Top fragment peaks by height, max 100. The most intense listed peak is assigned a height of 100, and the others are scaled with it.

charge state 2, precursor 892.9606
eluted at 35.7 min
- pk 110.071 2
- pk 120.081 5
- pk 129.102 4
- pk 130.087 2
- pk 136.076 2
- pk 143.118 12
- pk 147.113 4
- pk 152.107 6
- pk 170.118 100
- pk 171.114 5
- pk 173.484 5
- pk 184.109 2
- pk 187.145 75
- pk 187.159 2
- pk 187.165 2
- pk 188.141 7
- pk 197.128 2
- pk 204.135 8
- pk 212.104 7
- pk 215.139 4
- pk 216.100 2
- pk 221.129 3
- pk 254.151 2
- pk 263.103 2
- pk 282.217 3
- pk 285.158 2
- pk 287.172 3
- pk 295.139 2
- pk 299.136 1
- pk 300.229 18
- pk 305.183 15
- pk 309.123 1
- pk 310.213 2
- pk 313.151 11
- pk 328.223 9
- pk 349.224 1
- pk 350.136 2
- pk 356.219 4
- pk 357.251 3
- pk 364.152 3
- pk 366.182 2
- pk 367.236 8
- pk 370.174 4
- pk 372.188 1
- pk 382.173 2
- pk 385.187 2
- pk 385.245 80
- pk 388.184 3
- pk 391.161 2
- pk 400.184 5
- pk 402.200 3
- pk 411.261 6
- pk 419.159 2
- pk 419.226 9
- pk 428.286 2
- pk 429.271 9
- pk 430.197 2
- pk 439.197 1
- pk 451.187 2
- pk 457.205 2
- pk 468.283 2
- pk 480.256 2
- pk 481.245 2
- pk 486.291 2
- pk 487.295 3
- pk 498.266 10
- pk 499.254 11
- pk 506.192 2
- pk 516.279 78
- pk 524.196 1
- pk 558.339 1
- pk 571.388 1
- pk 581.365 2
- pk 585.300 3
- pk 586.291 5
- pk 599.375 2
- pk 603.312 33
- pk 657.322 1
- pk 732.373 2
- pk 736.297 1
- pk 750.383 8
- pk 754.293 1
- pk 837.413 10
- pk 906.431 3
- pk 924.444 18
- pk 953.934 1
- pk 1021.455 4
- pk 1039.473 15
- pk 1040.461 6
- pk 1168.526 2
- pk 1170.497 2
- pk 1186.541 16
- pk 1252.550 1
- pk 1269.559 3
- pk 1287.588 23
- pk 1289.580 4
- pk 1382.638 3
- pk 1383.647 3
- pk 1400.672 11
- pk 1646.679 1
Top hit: GLK[hydroxyisobutyryl]LTFDSSFSPNTGK (very likely, 90%)
Elemental formula: C80H125N19O27; Calculated monoisotopic mass: 1783.8992 Da; Precursor error: +4.2 ppm; Explained intensity: 73%; Backbone bonds with an ion: 14 of 15; From protein: Non-selective voltage-gated ion channel VDAC1 (Vdac1, Q60932); Protein positions: 107-122; Organism: Mus musculus; Neutral mass: 1783.907 Da; Order taken from the database: G1-L2
Ions assigned: imm(F) at 120.081; y1-18 at 129.102; y1-17 at 130.087; a2 at 143.118; y1 at 147.113; b2 at 171.114; internal PN-28 at 184.109; internal LT-28 at 187.145; internal LT-18 at 197.128; y2 at 204.135; internal PN at 212.104; internal LT at 215.139; internal NT at 216.100; internal FD at 263.103; y3-18 at 287.172; internal PNT-18 at 295.139; internal SPN at 299.136; internal LK[hydroxyisobutyryl]-28 at 300.229; y3 at 305.183; internal PNT at 313.151; internal LK[hydroxyisobutyryl] at 328.223; internal FDS at 350.136; a3 at 357.251; internal TFD at 364.152; b3-18 at 367.236; internal PNTG at 370.174; b3 at 385.245; internal SPNT at 400.184; y4-17 at 402.200; internal K[hydroxyisobutyryl]LT-18 at 411.261; y4 at 419.226; internal K[hydroxyisobutyryl]LT at 429.271; internal TFDS at 451.187; y5-18 at 498.266; y5-17 at 499.254; y5 at 516.279; b5-18 at 581.365; y6-18 at 585.300; b5 at 599.375; y6 at 603.312; y7-18 at 732.373; y7 at 750.383; y8 at 837.413; y9-18 at 906.431; y9 at 924.444; y10-18 at 1021.455; y10 at 1039.473; y11-18 at 1168.526; y11 at 1186.541; y12 at 1287.588; y13-17 at 1383.647; y13 at 1400.672

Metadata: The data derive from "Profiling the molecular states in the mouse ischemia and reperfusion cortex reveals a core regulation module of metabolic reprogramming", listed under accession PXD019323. The biological source of the sample is Mus musculus. Protease for the digest: trypsin. Data were collected with HCD fragmentation on Q Exactive Plus.